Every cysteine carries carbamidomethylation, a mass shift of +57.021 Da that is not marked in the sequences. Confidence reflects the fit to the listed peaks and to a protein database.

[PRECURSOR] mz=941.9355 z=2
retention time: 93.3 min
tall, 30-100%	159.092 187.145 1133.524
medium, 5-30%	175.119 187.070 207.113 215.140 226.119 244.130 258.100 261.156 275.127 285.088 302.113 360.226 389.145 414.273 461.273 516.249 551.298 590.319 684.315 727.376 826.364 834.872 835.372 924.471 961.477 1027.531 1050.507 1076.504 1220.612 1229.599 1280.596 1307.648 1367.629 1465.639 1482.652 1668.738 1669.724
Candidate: TLWDSFGDSFHETVNK
Confidence in the match: 99%
Modified residues: none; Formula: C85H119N21O28; Theoretical neutral mass: 1881.8533 Da; Neutral mass: 1881.856 Da
What each peak is: imm W at 159.092, a2 at 187.145, b2 at 215.140, y2-NH3 at 244.130, y2 at 261.156, WD internal at 302.113, y3 at 360.226, WDS internal at 389.145, y4 at 461.273, b4 at 516.249, y5 at 590.319, y12²⁺ at 684.315, y6 at 727.376, y14-NH3²⁺ at 826.364, y14²⁺ at 834.872, y14²⁺ iso1 at 835.372, y8 at 961.477, y9 at 1076.504, y10 at 1133.524, y11 at 1280.596, y12 at 1367.629, y13-NH3 at 1465.639, y13 at 1482.652, y14 at 1668.738

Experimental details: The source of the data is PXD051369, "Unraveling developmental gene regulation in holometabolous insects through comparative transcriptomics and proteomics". Organism of origin: Bombyx mori. Experimental condition: material: whole animal; time: pupa, day 3 post-pupation; stage: pupa. The proteins had been digested by trypsin. The instrument was Orbitrap Exploris 480, and the fragmentation method was HCD.